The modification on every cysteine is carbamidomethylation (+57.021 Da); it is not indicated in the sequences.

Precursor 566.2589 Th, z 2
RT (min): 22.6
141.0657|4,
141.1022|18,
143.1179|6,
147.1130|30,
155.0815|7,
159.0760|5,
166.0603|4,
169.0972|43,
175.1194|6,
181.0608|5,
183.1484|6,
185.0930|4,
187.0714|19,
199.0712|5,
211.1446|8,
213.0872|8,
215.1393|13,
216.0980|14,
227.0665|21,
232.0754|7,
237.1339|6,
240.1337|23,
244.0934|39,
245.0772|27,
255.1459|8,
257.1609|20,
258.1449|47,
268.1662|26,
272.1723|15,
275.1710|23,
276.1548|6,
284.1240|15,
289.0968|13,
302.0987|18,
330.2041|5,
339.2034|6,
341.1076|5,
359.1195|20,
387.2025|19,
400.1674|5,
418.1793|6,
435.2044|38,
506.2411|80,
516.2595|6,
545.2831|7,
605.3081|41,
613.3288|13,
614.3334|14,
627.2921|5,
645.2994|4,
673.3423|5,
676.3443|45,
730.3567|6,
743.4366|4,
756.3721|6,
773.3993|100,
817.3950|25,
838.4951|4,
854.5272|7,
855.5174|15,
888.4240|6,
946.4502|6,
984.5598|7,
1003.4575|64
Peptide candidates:
1) GGEDPAVACQK (confident, 99%)
Modifications: only the fixed ones
Elemental formula: C45H74N14O18S
Monoisotopic mass: 1130.5026 Da
Precursor neutral mass: 1130.503 Da
Residues whose order the peaks leave open: G1-E3
Assignments: internal PA-CO (141.1022) | y1 (147.1130) | internal GE-CO (159.0760) | internal PA (169.0972) | internal DP-CO (185.0930) | internal GE (187.0714) | internal DP (213.0872) | a3 (216.0980) | internal ED-H2O (227.0665) | internal AC (232.0754) | b3 (244.0934) | internal ED (245.0772) | y2-H2O (257.1609) | y2-NH3 (258.1449) | internal PAV (268.1662) | y2 (275.1710) | internal DPA (284.1240) | internal CQ (289.0968) | internal GED (302.0987) | internal PAVA (339.2034) | b4-H2O (341.1076) | b4 (359.1195) | y7 2+ (387.2025) | y3-NH3 (418.1793) | y3 (435.2044) | y4 (506.2411) | y5 (605.3081) | internal PAVACQ (627.2921) | y6 (676.3443) | y7-NH3 (756.3721) | y7 (773.3993) | y8 (888.4240)

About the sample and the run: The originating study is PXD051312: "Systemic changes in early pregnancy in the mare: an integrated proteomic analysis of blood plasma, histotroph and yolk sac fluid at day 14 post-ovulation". Sampled organism(s): Equus caballus. Plasma lysed in Na2CO3 with inhibitors, sonicated, urea/thiourea denatured, reduced (DTT), alkylated (iodoacetamide), Lys-C/trypsin digested, lipids precipitated with formic acid, desalted; processed in batches of 12; LC-MS/MS on Orbitrap (Exactive Plus / Exploris 480). Digestion enzyme: trypsin. Acquired with HCD fragmentation.